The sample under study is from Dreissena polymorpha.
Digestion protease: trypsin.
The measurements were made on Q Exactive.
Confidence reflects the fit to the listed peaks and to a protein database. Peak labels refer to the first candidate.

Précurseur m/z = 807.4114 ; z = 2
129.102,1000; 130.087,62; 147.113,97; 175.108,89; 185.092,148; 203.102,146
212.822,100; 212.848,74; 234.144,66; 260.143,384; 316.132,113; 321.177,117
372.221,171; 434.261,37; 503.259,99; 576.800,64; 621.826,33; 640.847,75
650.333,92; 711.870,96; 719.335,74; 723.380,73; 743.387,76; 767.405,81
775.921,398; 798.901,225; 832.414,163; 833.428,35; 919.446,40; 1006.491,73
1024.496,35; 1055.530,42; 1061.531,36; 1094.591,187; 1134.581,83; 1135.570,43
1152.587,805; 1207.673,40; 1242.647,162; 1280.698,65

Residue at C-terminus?
Lysine, symbol K.

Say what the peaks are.
y1 +K = 147.113, y2 +S = 234.144, y3 +S = 321.177, y4 +I = 434.261, y6 +SE = 650.333, y10 = 1055.530, y11 +P = 1152.587, y11++ = 576.800, y12 +K = 1280.698, y12++ = 640.847, b2 +TT = 203.102, y1-H2O = 129.102, y1-NH3 = 130.087, y11-H2O = 1134.581, y11-NH3 = 1135.570, b2-H2O = 185.092, b3-H2O = 316.132, a2 = 175.108, prec-NH3++ = 798.901, internal MK = 260.143, internal PGGYK = 503.259

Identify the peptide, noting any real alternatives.
- TTMKPGGYKSEISSK (0.99)
Further peaks fit a co-eluting peptide: KYDLPEKRPDPQK, charge 2, m/z 807.44; its peaks: y3 = 372.221, y9 = 1094.591, y10 = 1207.673, b10 = 1242.647